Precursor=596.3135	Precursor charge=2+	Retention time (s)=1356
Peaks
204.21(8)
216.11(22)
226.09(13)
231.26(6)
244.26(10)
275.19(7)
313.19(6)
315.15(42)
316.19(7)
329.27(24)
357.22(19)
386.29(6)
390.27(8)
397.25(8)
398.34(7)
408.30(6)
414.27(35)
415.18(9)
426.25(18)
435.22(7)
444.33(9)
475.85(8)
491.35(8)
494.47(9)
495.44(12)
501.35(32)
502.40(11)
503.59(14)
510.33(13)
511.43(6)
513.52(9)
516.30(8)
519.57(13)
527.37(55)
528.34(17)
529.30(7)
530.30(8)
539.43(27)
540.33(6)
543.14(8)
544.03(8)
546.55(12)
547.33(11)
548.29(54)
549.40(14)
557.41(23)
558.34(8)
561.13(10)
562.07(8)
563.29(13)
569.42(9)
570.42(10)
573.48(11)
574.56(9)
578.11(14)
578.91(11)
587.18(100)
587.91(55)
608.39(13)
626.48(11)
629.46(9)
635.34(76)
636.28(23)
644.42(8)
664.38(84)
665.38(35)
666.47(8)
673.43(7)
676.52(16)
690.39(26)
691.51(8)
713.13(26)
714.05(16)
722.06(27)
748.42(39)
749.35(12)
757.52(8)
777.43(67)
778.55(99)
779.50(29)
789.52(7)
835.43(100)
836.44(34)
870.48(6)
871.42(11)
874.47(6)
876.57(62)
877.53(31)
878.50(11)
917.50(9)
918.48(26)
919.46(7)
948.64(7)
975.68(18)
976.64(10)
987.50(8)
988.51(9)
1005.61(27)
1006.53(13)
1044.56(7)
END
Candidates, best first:
* VSGLSLSGTDAGK: near certain, 99%
Modifications: none; Monoisotopic mass: 1190.6143 Da; Backbone bonds with an ion: 10 of 12; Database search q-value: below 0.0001
Explained peaks: y(2)+ (204.21), a(3)+ (216.11), b(3)-H2O+ (226.09), b(3)+ (244.26), y(3)+ (275.19), a(4)+ (329.27), b(4)+ (357.22), y(4)+ (390.27), b(5)-H2O+ (426.25), b(5)+ (444.33), y(5)+ (491.35), y(6)-H2O+ (530.30), b(6)-H2O+ (539.43), y(6)+ (548.29), y(6)+ isotope (549.40), b(6)+ (557.41), b(6)+ isotope (558.34), prec-H2O++ (587.18), y(7)+ (635.34), y(7)+ isotope (636.28), b(7)+ (644.42), a(8)+ (673.43), y(8)+ (748.42), y(8)+ isotope (749.35), y(9)+ (835.43), y(9)+ isotope (836.44), b(10)+ (917.50), y(10)+ (948.64), y(11)-H2O+ (987.50), b(11)+ (988.51), y(11)+ (1005.61), y(11)+ isotope (1006.53)

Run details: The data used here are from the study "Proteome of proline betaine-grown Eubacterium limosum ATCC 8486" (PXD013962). Taxonomy: Eubacterium limosum. The sample: strain: ATCC 8486; material: cells; medium: defined medium with 50 mM proline betaine; treatment: growth substrate proline betaine. Digested with trypsin. MS/MS acquired on Orbitrap Fusion. Expect fragment mass errors of up to 0.5 m/z.